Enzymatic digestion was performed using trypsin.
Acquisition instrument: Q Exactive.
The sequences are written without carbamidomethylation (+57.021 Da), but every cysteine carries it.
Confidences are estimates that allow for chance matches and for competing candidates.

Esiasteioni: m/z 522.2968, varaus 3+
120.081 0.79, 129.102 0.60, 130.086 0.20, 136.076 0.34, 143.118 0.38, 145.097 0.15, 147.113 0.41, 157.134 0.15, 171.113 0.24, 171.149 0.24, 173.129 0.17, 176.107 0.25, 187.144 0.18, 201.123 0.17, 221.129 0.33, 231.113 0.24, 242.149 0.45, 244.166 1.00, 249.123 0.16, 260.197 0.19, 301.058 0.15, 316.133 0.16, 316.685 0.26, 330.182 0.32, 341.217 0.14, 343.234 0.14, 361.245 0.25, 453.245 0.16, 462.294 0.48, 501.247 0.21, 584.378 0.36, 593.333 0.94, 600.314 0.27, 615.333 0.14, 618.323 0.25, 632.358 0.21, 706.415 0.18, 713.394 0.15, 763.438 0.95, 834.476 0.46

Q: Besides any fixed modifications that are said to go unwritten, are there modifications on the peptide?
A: Nope.

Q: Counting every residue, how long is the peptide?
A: It has 16 residues.

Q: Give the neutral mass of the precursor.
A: Result 1563.869 Da; calc: (m/z − 1.00728) × 3.

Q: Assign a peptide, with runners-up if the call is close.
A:
* FTVVGGGLAGLMTTIK - 0.99

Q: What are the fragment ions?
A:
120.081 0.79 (immonium F), 129.102 0.60 (y1-18), 130.086 0.20 (y1-17), 136.076 0.34 (?), 143.118 0.38 (internal GL-28), 145.097 0.15 (?), 147.113 0.41 (y1), 157.134 0.15 (?), 171.113 0.24 (internal GL), 171.149 0.24 (?), 173.129 0.17 (internal TV-28), 176.107 0.25 (?), 187.144 0.18 (?), 201.123 0.17 (internal TV), 221.129 0.33 (a2), 231.113 0.24 (b2-18), 242.149 0.45 (internal GLA), 244.166 1.00 (?), 249.123 0.16 (b2), 260.197 0.19 (y2), 301.058 0.15 (?), 316.133 0.16 (?), 316.685 0.26 (?), 330.182 0.32 (b3-18), 341.217 0.14 (?), 343.234 0.14 (y3-18), 361.245 0.25 (y3), 453.245 0.16 (?), 462.294 0.48 (y4), 501.247 0.21 (?), 584.378 0.36 (?), 593.333 0.94 (y5), 600.314 0.27 (b7-18), 615.333 0.14 (?), 618.323 0.25 (b7), 632.358 0.21 (?), 706.415 0.18 (y6), 713.394 0.15 (b8-18), 763.438 0.95 (y7), 834.476 0.46 (y8)

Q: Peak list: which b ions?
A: b2 and b7.

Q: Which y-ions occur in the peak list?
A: y1, y2, y3, y4, y5, y6, y7 and y8.

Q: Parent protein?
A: succinate dehydrogenase (sdhA, Q1D6J1), residues 8 to 23.

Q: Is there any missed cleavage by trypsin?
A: The peptide contains none.